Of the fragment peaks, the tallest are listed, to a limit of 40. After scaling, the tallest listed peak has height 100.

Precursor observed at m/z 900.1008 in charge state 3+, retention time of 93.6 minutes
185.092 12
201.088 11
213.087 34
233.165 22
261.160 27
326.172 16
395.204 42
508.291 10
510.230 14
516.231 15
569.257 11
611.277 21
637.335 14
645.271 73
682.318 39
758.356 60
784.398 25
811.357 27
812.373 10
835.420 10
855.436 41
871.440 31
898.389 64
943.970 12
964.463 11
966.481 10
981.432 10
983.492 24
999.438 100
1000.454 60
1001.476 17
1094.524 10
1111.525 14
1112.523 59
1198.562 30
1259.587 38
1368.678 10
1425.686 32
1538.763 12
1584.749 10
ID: [Carbamidomethyl]-LSEEEILENPDLFLTSEATDYGR, 75%; something else, 25%
Neutral mass: 2697.281 Da
Peaks accounted for: y9 = 999.438, b5 = 645.271, y8 = 898.389, b6 = 758.356, y10 = 1112.523, y3 = 395.204, y6 = 682.318, y11 = 1259.587, internal PD = 213.087, b7 = 871.440, y7 = 811.357, internal LF = 261.160, internal LF-CO = 233.165, y5 = 611.277, internal PDL = 326.172, b4 = 516.231, y4 = 510.230, internal PD-CO = 185.092, internal EA = 201.088, y9-H2O = 981.432, y14 = 1584.749

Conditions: Organism(s): Homo sapiens. The sample: material: anti-Flag immunoprecipitate from whole-cell lysate; extract: Flag affinity pull-down, SDS-PAGE gel bands. The digestion used trypsin. The measurements used Q Exactive HF as the mass spectrometer and HCD for fragmentation.